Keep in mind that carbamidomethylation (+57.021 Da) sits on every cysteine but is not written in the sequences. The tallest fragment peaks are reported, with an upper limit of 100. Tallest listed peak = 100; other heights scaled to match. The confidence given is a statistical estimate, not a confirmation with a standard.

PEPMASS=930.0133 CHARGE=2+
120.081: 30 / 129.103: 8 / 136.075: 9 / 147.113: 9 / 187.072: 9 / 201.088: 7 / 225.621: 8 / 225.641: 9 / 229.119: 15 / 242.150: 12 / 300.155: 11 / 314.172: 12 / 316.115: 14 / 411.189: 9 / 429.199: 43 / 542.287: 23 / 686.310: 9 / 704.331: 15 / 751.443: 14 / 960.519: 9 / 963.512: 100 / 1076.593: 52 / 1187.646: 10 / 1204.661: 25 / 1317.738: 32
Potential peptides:
  LDAELLQLPDVSSFAIK [0.99]
Calculated monoisotopic mass: 1858.0088 Da | Matched intensity: 88% | Bonds covered: 9 of 16 | From protein: EF-hand domain-containing protein (LOC101251680, A0A3Q7GKX2) | Species: Solanum lycopersicum | Observed mass: 1858.012 Da
What each peak is:
120.08  imm. F
129.10  y1-H2O
147.11  y1
187.07  internal DA
201.09  internal AE
229.12  b2
242.15  internal LQ
300.16  b3
314.17  internal AEL
316.12  internal DAE
411.19  b4-H2O
429.20  b4
542.29  b5
751.44  y7
963.51  y9
1076.59  y10
1187.65  y11-NH3
1204.66  y11
1317.74  y12

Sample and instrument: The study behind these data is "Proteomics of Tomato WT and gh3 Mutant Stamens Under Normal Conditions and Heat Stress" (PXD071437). This one is from Solanum lycopersicum. Protease: trypsin. For these measurements the instrument was Q Exactive.